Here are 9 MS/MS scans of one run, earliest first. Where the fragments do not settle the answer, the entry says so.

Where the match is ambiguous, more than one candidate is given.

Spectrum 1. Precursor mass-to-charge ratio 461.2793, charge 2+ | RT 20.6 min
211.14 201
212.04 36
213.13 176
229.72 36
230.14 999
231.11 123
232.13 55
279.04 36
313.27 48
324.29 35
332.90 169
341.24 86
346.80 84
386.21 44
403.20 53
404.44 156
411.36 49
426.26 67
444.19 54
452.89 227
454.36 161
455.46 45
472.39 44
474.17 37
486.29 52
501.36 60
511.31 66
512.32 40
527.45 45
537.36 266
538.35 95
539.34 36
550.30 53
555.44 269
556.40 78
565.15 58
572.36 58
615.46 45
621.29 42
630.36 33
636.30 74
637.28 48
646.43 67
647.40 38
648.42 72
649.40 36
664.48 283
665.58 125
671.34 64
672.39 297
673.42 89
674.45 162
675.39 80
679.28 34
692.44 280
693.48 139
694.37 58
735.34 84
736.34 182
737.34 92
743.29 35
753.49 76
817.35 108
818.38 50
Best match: no confident match

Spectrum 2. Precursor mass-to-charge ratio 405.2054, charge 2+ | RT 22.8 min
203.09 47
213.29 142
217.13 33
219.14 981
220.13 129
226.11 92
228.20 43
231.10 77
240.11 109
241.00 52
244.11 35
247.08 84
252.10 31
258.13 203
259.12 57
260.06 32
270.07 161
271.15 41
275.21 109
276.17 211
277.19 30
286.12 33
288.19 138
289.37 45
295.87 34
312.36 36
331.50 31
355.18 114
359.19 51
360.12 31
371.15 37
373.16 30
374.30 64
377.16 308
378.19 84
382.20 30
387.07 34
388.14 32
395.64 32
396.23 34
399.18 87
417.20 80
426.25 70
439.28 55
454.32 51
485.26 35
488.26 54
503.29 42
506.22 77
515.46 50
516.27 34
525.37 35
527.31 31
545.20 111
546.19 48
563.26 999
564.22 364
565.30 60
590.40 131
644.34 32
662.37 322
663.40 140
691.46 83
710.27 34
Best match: FVGETEK
ID confidence: confident
Theoretical neutral mass: 808.3967 Da
Bonds covered: 3 of 6
Order taken from the database: G3-E4, T5-K7
Peak labels: a2 at 219.14, b2 at 247.08, y2-H2O at 258.13, y2 or a3 at 276.17, b3-H2O at 286.12, y3-H2O at 359.19, y3 at 377.16, y3 13C at 378.19, y4-H2O at 488.26, y5 at 563.26, y5 13C at 564.22, y6-H2O at 644.34, y6 at 662.37, y6 13C at 663.40

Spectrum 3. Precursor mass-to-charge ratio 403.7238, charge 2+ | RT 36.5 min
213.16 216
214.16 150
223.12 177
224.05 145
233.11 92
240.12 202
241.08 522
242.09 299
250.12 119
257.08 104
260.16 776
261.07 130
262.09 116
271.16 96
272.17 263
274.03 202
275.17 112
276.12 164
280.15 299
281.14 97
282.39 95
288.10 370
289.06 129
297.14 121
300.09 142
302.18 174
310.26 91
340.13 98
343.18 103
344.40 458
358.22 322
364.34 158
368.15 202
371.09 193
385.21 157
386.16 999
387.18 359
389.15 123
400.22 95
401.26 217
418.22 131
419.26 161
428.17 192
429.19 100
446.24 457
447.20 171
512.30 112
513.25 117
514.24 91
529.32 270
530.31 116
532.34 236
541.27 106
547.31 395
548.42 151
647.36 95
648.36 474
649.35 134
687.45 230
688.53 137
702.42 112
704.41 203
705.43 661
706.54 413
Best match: TGTTWLK
ID confidence: fairly confident
Theoretical neutral mass: 805.4334 Da
Bonds covered: 4 of 6
Order taken from the database: W5-K7
Peak labels: y2 or b3 at 260.16, b4-H2O at 343.18, y3 at 446.24, y3 13C at 447.20, y4-H2O or b5-H2O at 529.32, y4 at 547.31, y4 13C at 548.42, y5 at 648.36, y5 13C at 649.35, y6 at 705.43

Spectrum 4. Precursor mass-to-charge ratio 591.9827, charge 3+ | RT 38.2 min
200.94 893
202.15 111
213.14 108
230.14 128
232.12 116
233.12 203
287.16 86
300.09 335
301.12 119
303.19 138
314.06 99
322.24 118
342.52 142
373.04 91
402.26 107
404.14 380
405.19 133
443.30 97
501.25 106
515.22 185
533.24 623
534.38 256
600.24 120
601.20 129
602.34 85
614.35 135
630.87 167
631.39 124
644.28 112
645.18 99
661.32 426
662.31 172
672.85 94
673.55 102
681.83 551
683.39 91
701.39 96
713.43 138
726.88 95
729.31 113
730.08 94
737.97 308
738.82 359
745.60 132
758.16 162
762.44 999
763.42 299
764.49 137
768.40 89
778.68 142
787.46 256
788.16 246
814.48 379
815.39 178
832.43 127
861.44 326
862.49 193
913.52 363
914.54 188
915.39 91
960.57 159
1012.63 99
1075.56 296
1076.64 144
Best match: not identified

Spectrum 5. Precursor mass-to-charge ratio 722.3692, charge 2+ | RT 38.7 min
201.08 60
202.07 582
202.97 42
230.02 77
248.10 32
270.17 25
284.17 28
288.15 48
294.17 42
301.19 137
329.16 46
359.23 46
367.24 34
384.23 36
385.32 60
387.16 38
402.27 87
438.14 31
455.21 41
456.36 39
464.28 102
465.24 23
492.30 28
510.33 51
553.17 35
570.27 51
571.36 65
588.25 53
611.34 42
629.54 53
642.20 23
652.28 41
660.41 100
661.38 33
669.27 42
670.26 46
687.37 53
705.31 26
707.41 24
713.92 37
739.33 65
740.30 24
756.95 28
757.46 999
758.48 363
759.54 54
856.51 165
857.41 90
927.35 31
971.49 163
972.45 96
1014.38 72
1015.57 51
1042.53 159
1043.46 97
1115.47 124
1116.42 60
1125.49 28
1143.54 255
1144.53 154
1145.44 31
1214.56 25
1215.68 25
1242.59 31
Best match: unknown

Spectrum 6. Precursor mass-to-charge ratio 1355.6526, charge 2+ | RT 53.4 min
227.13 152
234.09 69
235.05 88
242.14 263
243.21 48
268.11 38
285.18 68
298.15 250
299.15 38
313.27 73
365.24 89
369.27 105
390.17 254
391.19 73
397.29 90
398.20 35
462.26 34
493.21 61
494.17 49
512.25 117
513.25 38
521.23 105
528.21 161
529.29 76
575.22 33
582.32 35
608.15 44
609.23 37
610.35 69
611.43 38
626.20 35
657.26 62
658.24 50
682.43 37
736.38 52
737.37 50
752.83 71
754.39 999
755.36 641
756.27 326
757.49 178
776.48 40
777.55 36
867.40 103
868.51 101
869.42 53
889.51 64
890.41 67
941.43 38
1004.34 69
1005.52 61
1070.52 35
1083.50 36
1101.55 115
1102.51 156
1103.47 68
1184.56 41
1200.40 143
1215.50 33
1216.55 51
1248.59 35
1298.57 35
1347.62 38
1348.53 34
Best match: AGLAPAEVDEDGKEINPHIPEYMSK
ID confidence: confident
Theoretical neutral mass: 2709.2956 Da
Bonds covered: 11 of 24
Order taken from the database: A1-L3, P5-E7, V8-I15, P17-H18, S24-K25
Peak labels: y2 at 234.09, b3 at 242.14, a4 at 285.18, b4 at 313.27, y3 at 365.24, y4 at 528.21, y4 13C at 529.29, a7 at 582.32, b7 at 610.35, y5 at 657.26, y6-H2O at 736.38, y6 at 754.39, y7 at 867.40, y9-H2O at 1083.50, y9 at 1101.55, y10 at 1215.50

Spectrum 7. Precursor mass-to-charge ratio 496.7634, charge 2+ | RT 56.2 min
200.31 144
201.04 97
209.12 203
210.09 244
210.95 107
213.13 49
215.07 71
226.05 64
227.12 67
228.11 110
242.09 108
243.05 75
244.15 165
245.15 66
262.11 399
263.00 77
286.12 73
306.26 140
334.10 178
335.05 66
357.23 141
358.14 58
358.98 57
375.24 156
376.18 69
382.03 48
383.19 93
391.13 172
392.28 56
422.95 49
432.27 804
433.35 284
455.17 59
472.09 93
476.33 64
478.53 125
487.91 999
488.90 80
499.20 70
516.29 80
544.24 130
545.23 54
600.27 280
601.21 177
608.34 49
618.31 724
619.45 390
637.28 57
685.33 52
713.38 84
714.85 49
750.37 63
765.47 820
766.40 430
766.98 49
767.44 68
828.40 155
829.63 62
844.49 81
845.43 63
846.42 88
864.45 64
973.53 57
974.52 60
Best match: unknown

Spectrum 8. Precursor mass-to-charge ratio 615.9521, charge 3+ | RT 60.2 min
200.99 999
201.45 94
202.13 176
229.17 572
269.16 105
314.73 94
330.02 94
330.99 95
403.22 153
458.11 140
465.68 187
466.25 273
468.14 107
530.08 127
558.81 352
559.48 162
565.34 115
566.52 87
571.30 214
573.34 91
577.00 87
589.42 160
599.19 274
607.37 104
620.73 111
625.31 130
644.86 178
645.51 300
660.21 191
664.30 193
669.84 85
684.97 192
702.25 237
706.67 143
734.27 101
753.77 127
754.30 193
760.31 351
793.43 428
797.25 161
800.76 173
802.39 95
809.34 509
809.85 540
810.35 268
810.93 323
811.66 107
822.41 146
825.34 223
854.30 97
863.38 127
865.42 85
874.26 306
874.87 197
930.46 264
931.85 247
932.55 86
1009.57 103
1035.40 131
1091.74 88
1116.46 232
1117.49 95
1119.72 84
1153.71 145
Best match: VEVDDGDWHEVVGSFR
ID confidence: confident
Theoretical neutral mass: 1844.8329 Da
Bonds covered: 10 of 15
Order taken from the database: G6-D7, G13-R16
Peak labels: a2 at 200.99, b2 at 229.17, y8++ at 465.68, y4 at 466.25, y9++ at 558.81, y5 at 565.34, y11++ at 644.86, y6 at 664.30, y12++ or a7 at 702.25, y13++ at 760.31, y7 at 793.43, y14++ at 809.85, y15++ at 874.26, y8 at 930.46, b9-H2O at 1035.40, y9 at 1116.46, y9 13C at 1117.49

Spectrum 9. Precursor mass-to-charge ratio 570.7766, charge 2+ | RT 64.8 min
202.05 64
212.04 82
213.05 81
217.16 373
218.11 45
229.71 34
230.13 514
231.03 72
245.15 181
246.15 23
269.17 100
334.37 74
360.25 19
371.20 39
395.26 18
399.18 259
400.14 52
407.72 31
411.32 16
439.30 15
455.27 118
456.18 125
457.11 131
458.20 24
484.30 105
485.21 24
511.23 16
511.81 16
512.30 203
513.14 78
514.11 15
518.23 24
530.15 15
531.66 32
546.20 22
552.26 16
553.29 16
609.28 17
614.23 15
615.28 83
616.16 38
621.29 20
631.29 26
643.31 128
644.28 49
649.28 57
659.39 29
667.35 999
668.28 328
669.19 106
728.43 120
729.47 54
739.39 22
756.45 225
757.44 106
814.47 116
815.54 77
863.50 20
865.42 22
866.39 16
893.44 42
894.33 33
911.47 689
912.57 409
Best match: no reliable match

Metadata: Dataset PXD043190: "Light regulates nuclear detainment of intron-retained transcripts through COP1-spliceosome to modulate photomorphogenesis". Material from Arabidopsis thaliana was analysed. Sample details: genotype: DCS5 overexpression (YFP tag); treatment: immunoprecipitation bait DCS5 (YFP tag). Enzymatic digestion was performed using trypsin. Data were collected with HCD fragmentation on Orbitrap Fusion. Fragments were measured at unit resolution, so match them within 0.5 m/z.